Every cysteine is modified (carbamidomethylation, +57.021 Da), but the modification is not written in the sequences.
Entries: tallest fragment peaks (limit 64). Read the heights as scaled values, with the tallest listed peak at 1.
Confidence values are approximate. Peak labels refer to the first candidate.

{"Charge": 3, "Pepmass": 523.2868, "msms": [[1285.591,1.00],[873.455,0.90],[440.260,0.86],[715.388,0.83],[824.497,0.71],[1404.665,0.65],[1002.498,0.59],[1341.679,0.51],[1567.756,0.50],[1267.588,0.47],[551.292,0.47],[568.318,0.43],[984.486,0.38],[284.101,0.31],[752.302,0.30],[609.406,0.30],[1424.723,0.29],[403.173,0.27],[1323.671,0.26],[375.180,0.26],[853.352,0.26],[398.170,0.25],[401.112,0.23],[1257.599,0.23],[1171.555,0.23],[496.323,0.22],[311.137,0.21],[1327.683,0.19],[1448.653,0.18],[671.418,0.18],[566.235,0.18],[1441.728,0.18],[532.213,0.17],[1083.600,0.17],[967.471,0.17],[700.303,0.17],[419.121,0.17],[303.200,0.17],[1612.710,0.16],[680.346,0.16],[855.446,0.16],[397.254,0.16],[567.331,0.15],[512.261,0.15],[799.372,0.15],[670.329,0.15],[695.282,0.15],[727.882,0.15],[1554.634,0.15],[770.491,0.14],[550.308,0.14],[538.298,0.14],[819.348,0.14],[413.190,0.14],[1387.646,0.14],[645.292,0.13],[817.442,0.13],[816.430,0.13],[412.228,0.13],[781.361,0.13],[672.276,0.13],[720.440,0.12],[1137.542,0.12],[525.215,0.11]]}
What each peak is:
397.25: y3 +LHK
496.32: y4 +V
609.41: y5 +I
824.50: y7 +SQ
1083.60: y9 +CV
1341.68: y11 +EE
727.88: y12++ +I
645.29: b5
720.44: y6-NH3
1323.67: y11-H2O
Suggested sequence: LIEECVSQIVLHK
Estimated confidence: 99%
Calculated monoisotopic mass: 1566.8440 Da
Precursor error: -3.4 ppm
Source protein: Protein diaphanous homolog 1 (Diaph1, O08808)
Protein positions: 424-436
Organism: Mus musculus
Precursor neutral mass: 1566.839 Da

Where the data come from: Sample organism: Mus musculus. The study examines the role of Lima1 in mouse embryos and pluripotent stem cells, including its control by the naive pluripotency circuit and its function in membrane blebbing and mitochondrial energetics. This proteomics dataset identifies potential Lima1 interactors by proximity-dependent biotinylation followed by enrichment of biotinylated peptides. Experimental condition: treatment: proximity-dependent biotinylation of Lima1 interactors; extract: anti-biotin antibody enrichment of biotinylated peptides. Cleavage enzyme: trypsin. The instrument was timsTOF Pro. Peaks come from MaxQuant's processed lists, in which most multiply charged fragments are given as 1+.